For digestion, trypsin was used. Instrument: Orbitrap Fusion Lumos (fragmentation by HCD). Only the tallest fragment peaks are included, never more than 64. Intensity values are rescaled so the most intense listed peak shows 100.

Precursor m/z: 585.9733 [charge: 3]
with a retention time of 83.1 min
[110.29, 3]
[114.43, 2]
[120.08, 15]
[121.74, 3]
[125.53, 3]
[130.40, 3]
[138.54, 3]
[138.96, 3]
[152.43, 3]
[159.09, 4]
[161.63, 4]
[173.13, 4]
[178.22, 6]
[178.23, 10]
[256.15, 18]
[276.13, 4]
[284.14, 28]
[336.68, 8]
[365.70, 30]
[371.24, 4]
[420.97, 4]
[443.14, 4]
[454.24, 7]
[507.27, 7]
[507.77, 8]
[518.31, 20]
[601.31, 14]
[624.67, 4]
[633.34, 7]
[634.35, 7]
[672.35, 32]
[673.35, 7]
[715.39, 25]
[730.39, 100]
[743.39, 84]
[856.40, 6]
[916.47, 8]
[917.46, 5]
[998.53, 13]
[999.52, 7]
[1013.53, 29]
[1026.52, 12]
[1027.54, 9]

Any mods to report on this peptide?
No modification to report.

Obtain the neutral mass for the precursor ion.
The value is 1754.898 Da, the product of (m/z − 1.00728) and 3.

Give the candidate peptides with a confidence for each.
RAPEFAAPWPDFVPR (prob. 99%)

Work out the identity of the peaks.
y6+ = 730.39 | b7+ = 743.39 | b6+ = 672.35 | y6++ = 365.70 | y8+ = 1013.53 | PW internal = 284.14 | y4+ = 518.31 | PW-CO internal = 256.15 | F immonium = 120.08 | b5+ = 601.31 | a9+ = 998.53 | b9+ = 1026.52 | y8++ isotope = 507.77 | y7+ = 916.47 | b6++ = 336.68 | y8++ = 507.27 | b4+ = 454.24 | y5+ = 633.34 | y3+ = 371.24 | W immonium = 159.09